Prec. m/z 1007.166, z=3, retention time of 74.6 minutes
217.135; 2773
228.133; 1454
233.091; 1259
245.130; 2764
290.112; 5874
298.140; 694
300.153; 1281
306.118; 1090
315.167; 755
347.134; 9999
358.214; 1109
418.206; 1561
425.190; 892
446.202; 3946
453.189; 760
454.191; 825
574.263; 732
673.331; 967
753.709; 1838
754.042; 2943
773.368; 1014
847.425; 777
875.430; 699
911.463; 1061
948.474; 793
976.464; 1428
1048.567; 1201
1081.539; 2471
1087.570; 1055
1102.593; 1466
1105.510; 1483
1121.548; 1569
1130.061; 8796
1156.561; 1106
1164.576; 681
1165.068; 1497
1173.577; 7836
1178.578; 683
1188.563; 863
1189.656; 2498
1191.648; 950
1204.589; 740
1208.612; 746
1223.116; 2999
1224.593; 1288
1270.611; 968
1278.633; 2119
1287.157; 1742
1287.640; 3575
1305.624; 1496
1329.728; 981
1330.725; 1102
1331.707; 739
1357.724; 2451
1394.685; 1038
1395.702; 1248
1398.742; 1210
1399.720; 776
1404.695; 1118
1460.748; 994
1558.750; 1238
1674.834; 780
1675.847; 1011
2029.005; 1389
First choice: MLLADQGQSWKEEVVTVET(+27.99)WQEGSLK (0.25); else MLLADQGQSWKEEVVTVETWQEGS(+27.99)LK (0.10)
Too few site-determining ions to place the modification firmly.
Observed mass: 3018.476 Da
Interpreted peaks (top candidate):
217.135; 2773 (a2)
228.133; 1454 (none)
233.091; 1259 (none)
245.130; 2764 (b2)
290.112; 5874 (none)
298.140; 694 (none)
300.153; 1281 (none)
306.118; 1090 (none)
315.167; 755 (none)
347.134; 9999 (none)
358.214; 1109 (b3)
418.206; 1561 (none)
425.190; 892 (none)
446.202; 3946 (none)
453.189; 760 (none)
454.191; 825 (none)
574.263; 732 (none)
673.331; 967 (none)
753.709; 1838 (none)
754.042; 2943 (none)
773.368; 1014 (none)
847.425; 777 (y7)
875.430; 699 (none)
911.463; 1061 (none)
948.474; 793 (none)
976.464; 1428 (y8)
1048.567; 1201 (none)
1081.539; 2471 (none)
1087.570; 1055 (none)
1102.593; 1466 (none)
1105.510; 1483 (y9)
1121.548; 1569 (none)
1130.061; 8796 (none)
1156.561; 1106 (none)
1164.576; 681 (none)
1165.068; 1497 (none)
1173.577; 7836 (none)
1178.578; 683 (none)
1188.563; 863 (none)
1189.656; 2498 (none)
1191.648; 950 (none)
1204.589; 740 (y10)
1208.612; 746 (none)
1223.116; 2999 (none)
1224.593; 1288 (none)
1270.611; 968 (none)
1278.633; 2119 (none)
1287.157; 1742 (none)
1287.640; 3575 (none)
1305.624; 1496 (y11)
1329.728; 981 (none)
1330.725; 1102 (none)
1331.707; 739 (none)
1357.724; 2451 (none)
1394.685; 1038 (none)
1395.702; 1248 (none)
1398.742; 1210 (none)
1399.720; 776 (none)
1404.695; 1118 (y12)
1460.748; 994 (none)
1558.750; 1238 (none)
1674.834; 780 (none)
1675.847; 1011 (none)
2029.005; 1389 (none)

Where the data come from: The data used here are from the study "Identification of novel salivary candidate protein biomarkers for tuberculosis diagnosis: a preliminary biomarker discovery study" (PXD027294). Taxonomy: Homo sapiens. Salivary proteins methanol/chloroform precipitated, FASP trypsin digestion, C18 desalting; nanoLC C18 (60 min 6-40% acetonitrile gradient) on Q Exactive Orbitrap, top-10 data-dependent acquisition, positive mode. Sample details: material: saliva. Protease for the digest: trypsin. The peptide ions were fragmented by HCD; the mass spectrometer was Q Exactive.